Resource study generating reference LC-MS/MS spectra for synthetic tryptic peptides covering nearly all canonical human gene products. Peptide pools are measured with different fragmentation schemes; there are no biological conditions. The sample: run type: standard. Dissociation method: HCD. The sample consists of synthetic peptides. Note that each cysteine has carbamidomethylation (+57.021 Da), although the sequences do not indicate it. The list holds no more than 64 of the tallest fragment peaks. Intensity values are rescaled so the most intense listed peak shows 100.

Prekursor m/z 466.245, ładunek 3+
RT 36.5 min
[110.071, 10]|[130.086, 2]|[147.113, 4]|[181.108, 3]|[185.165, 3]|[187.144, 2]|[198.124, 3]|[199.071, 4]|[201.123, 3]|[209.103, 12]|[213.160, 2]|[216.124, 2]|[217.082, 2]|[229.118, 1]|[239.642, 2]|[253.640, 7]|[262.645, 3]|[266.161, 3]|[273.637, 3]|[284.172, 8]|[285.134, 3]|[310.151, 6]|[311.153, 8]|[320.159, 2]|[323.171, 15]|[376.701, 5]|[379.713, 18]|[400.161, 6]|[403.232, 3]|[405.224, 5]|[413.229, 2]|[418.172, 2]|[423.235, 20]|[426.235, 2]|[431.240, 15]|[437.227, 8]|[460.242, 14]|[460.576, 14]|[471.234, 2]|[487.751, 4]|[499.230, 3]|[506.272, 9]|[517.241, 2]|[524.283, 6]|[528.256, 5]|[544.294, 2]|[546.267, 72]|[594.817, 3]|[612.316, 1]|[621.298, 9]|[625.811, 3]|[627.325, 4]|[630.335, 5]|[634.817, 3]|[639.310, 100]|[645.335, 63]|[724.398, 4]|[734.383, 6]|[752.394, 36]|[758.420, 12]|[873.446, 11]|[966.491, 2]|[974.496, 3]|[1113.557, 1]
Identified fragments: 147.113 y1, 284.172 y2, 431.240 y3, 216.124 y3++, 546.267 y4, 273.637 y4++, 645.335 y5, 323.171 y5++, 758.420 y6, 379.713 y6++, 873.446 y7, 437.227 y7++, 974.496 y8, 487.751 y8++, 544.294 y9++, 594.817 y10++, 630.335 y11++, 209.103 b2, 310.151 b3, 423.235 b4, 524.283 b5, 262.645 b5++, 639.310 b6, 320.159 b6++, 752.394 b7, 376.701 b7++, 426.235 b8++, 966.491 b9, 1113.557 b10, 625.811 b11++, 130.086 y1-NH3, 266.161 y2-H2O, 413.229 y3-H2O, 528.256 y4-H2O, 627.325 y5-H2O, 405.224 b4-H2O, 506.272 b5-H2O, 253.640 b5-H2O++, 621.298 b6-H2O, 311.153 b6-H2O++, 734.383 b7-H2O, 181.108 a2, 724.398 a7, 460.242 prec-H2O+++, 185.165 internal LV-CO, 199.071 internal TD-H2O, 201.123 internal DL-CO, 213.160 internal LV, 217.082 internal TD, 229.118 internal DL, 285.134 internal FH, 400.161 internal DFH, 499.230 internal VDFH, 110.071 imm(H), 460.576 prec-H2O+++ isotope
Top hit: HATLTDLVDFHK, firm, 99%
Formula: C63H97N17O19; Theoretical neutral mass: 1395.7147 Da; Explained intensity: 97%; Precursor neutral mass: 1395.713 Da; Order not fixed by the main ion series: none